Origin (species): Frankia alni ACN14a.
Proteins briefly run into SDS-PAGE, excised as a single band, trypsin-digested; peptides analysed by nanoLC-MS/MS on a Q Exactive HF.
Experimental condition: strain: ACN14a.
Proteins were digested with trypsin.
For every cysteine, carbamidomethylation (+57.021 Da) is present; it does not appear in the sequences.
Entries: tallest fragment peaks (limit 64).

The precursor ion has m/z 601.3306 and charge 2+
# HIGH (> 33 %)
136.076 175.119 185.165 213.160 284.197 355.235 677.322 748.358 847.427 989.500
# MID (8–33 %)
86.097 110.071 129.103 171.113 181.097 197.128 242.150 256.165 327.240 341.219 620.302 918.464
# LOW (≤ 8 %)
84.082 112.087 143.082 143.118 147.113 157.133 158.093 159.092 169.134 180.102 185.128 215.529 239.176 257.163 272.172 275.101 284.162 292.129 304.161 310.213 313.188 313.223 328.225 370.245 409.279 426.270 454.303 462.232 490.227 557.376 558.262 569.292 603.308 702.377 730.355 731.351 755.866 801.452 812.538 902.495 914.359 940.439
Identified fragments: y8 = 748.358, y7 = 677.322, b2 = 213.160, a2 = 185.165, y11 = 989.500, b3 = 284.197, y1 = 175.119, y9 = 847.427, b4 = 355.235, L/I immonium = 86.097, y10 = 918.464, internal AAV = 242.150, a4 = 327.240, internal LAA = 256.165, y6 = 620.302, internal AV = 171.113, internal AV-CO = 143.118, y2 = 304.161, y4 = 462.232, y1-NH3 = 158.093, internal AAVA = 313.188, internal LA = 185.128, internal AA = 143.082, b5 = 454.303, R-NH3 immonium = 112.087, y8-H2O = 730.355, internal LA-CO = 157.133
Sequence: VLAAVAGGTGTER
Reliability: almost certain
PTMs: none; Chemical formula: C50H88N16O18; Calculated mass: 1200.6463 Da; Error: +0.3 ppm; Explained intensity: 74%; Backbone bonds with an ion: 9 of 12; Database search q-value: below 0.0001; Source protein: Molybdopterin-guanine dinucleotide biosynthesis protein (Partial) (mobA, Q0RE03); Organism: Frankia alni